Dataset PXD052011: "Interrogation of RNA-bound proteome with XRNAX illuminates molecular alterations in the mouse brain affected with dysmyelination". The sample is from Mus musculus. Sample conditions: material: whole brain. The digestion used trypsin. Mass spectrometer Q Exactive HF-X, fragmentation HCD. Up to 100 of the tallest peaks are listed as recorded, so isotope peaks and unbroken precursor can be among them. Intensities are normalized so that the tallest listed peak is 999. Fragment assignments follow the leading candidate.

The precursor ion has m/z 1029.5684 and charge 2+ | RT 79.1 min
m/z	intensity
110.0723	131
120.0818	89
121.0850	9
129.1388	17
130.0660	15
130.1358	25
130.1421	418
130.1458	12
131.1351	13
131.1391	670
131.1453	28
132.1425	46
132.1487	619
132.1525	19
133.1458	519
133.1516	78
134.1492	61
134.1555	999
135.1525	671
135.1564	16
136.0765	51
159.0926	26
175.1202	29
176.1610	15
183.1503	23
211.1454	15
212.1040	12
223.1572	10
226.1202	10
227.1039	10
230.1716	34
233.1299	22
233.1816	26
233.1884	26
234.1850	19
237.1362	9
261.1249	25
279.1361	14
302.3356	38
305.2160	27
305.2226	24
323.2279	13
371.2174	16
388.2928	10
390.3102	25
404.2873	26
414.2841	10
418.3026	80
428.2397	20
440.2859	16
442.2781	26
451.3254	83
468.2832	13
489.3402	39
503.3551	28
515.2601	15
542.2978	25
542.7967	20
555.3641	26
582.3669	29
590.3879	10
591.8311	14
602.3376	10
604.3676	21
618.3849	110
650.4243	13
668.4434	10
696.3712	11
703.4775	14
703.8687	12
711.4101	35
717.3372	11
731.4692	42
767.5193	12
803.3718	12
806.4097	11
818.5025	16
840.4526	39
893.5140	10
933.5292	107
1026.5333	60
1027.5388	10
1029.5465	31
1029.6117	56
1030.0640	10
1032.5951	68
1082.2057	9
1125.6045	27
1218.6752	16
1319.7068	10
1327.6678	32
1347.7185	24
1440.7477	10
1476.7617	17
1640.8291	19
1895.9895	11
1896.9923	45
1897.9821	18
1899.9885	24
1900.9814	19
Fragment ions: 451.3254 = y1 | 582.3669 = y2 | 711.4101 = y3 | 840.4526 = y4 | 1026.5333 = y5 | 1125.6045 = y6 | 1327.6678 = y8 | 1440.7477 = y9 | 1640.8291 = y11 | 418.3026 = b1 | 489.3402 = b2 | 618.3849 = b3 | 731.4692 = b4 | 818.5025 = b5 | 933.5292 = b6 | 1032.5951 = b7 | 1218.6752 = b8 | 1347.7185 = b9 | 1476.7617 = b10 | 390.3102 = a1 | 590.3879 = a3 | 703.4775 = a4 | 159.0926 = W immonium | 305.2160 = whole tag | 129.1388 = tag reporter | 130.1358 = tag reporter | 130.1421 = tag reporter | 130.1458 = tag reporter | 131.1351 = tag reporter | 131.1391 = tag reporter | 131.1453 = tag reporter | 132.1425 = tag reporter | 132.1487 = tag reporter | 132.1525 = tag reporter | 133.1458 = tag reporter | 133.1516 = tag reporter | 134.1492 = tag reporter | 134.1555 = tag reporter | 135.1525 = tag reporter | 135.1564 = tag reporter | 1027.5388 = y5+i
Sequences that fit:
* [TMTpro]-LAEISDVWEEMK[TMTpro], probability 0.99
Modifications: a TMTpro tag on the N-terminus and a TMTpro tag on K12
Elemental formula: C80[13C]14H150N16[15N]4O28S
Calculated mass: 2057.1000 Da
Matched intensity: 80%
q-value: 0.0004
Order not shown by the fragments: none